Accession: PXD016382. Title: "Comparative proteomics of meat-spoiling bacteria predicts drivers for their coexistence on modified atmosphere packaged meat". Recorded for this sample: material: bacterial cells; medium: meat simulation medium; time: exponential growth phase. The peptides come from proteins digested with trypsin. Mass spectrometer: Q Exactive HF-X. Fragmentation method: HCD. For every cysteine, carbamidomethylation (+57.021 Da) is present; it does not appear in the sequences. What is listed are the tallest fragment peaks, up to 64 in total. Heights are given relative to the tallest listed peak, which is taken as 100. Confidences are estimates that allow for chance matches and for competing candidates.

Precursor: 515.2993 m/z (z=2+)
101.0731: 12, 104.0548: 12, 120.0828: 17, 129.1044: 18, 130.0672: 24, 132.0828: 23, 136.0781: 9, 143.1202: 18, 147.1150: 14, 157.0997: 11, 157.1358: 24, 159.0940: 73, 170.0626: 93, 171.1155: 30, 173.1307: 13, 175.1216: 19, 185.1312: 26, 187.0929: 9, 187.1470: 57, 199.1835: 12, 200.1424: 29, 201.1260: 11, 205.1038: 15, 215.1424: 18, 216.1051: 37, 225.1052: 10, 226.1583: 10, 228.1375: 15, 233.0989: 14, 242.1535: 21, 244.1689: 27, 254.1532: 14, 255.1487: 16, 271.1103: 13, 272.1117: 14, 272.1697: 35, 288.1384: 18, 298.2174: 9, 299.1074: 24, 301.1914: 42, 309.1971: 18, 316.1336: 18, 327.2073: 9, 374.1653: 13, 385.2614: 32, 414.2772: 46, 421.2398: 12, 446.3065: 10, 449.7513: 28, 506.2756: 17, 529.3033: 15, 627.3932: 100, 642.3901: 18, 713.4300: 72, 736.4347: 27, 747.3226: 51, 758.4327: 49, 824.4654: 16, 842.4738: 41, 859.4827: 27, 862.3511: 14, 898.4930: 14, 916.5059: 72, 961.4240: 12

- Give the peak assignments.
  m/z 175.1216: y1
m/z 385.2614: y3
m/z 627.3932: y5
m/z 758.4327: y6
m/z 859.4827: y7
m/z 916.5059: y8
m/z 171.1155: b2
m/z 255.1487: y2-NH3
m/z 421.2398: y7-H2O 2+
m/z 898.4930: y8-H2O
m/z 449.7513: y8-H2O 2+
m/z 254.1532: b3-H2O
m/z 143.1202: a2
m/z 244.1689: a3
m/z 104.0548: Imm-M

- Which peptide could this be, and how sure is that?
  {"IGTMIEIPR": "99%"}

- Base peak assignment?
  The peak at m/z 627.3932 is assigned to y5, which represents the last 5 residues (IEIPR), charge 1+.

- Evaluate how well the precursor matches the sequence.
  m/z (calc) = 515.2917; error = +14.7 ppm.